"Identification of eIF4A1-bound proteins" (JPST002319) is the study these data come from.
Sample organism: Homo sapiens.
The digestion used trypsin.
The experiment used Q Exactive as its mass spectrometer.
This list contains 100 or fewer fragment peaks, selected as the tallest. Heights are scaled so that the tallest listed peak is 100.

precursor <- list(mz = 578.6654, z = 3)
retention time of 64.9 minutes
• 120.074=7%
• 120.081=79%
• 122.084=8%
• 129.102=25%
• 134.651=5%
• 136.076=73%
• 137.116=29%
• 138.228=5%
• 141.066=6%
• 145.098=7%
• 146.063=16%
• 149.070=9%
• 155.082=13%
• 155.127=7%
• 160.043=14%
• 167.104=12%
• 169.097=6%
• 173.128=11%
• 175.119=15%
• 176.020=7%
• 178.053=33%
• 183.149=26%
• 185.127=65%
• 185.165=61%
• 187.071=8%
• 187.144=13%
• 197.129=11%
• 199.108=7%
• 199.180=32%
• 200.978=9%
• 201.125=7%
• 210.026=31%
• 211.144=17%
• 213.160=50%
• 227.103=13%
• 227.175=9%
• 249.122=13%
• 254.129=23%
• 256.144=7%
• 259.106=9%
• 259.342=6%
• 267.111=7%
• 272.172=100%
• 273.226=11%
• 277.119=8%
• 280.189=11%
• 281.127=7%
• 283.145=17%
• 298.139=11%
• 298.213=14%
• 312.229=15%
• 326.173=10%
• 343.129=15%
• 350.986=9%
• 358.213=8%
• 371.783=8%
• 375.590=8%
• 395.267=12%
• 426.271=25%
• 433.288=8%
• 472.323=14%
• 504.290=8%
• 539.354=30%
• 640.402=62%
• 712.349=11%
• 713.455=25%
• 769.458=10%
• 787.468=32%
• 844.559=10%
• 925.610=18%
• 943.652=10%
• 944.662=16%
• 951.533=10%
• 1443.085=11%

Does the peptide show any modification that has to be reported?
Yes. Modification(s): a heavy SILAC label on K1, a heavy SILAC label on K2 and a heavy SILAC label on R14.

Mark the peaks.
F immonium 120.08 | Y immonium 136.08 | y1 185.13 | y5 640.40 | y6 787.47 | y4 539.35 | b2++ 137.12 | y3 426.27 | y2 298.21 | b2 273.23 | int. PLD 326.17 | y6-H2O 769.46

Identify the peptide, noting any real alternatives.
1) K(+8)K(+8)PLDGEYFTLQIR(+10) (99%)

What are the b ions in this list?
b2.

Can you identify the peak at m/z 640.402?
The peak at m/z 640.402 is y5: the last 5 residues (TLQIR), charge 1+.